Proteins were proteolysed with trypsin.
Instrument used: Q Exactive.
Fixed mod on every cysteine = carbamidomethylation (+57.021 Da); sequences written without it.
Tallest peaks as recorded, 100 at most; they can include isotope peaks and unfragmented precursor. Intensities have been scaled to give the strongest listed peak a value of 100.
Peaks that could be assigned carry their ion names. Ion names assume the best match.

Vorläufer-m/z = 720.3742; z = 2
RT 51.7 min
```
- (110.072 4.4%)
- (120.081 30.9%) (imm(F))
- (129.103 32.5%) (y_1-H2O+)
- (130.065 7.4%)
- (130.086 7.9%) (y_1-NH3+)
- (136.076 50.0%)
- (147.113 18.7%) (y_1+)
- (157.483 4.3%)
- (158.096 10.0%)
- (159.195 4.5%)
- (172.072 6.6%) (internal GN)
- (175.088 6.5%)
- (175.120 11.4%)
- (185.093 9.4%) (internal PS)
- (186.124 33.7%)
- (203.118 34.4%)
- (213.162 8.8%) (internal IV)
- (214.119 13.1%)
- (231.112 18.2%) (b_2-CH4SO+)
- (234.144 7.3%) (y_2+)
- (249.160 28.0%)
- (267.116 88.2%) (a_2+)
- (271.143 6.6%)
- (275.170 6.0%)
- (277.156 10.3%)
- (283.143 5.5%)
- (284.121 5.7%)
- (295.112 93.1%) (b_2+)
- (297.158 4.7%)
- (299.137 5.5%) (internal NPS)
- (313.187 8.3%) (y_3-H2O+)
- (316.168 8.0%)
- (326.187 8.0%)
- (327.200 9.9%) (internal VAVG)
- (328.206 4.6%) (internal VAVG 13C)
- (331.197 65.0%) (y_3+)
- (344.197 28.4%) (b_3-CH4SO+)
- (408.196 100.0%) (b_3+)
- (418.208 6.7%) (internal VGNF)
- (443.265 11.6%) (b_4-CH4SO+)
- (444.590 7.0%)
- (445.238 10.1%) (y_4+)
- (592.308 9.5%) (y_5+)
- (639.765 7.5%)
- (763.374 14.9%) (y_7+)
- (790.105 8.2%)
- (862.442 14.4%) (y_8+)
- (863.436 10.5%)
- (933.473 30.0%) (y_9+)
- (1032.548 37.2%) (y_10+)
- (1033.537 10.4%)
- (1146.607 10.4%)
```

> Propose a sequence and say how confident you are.
M(+15.99)FIVAVGNFNPSK
Certainty: secure, 99%
Not ruled out: none

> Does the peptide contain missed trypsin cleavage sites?
No missed sites.

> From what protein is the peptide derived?
Peptidase M16 domain-containing protein (TPE_0594, S5ZSN0, Treponema pedis), residues 227 to 239.

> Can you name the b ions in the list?
b2 and b3.

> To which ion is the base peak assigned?
m/z: 408.196 | Ion: b_3+ | Description: the first 3 residues (MFI), charge 1+